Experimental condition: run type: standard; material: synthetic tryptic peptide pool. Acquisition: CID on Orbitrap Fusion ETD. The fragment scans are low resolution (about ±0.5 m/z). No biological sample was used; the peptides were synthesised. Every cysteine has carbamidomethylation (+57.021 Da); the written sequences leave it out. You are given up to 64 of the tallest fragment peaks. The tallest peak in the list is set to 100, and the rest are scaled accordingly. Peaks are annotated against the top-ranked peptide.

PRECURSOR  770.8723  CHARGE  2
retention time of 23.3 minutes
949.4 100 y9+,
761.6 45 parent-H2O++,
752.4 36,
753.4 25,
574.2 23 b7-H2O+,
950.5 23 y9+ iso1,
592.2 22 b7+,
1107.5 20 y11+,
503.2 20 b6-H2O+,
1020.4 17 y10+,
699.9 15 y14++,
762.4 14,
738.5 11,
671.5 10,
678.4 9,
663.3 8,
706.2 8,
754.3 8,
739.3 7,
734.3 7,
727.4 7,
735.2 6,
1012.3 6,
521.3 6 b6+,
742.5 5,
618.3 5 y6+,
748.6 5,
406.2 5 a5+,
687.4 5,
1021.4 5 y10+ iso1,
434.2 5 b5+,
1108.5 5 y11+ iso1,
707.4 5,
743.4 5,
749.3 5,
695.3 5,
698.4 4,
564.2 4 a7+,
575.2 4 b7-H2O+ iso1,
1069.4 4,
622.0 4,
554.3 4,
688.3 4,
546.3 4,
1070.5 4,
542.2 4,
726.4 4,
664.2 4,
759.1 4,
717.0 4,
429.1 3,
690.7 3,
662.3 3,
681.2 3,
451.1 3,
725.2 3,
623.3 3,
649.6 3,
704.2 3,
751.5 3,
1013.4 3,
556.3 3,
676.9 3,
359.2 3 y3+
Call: AAYGASAPSM(ox)TSAALR, probability 90%
PTMs: oxidation on M10; Chemical formula: C64H105N19O23S; Calculated mass: 1539.7351 Da; Intensity explained: 54%; Measured neutral mass: 1539.730 Da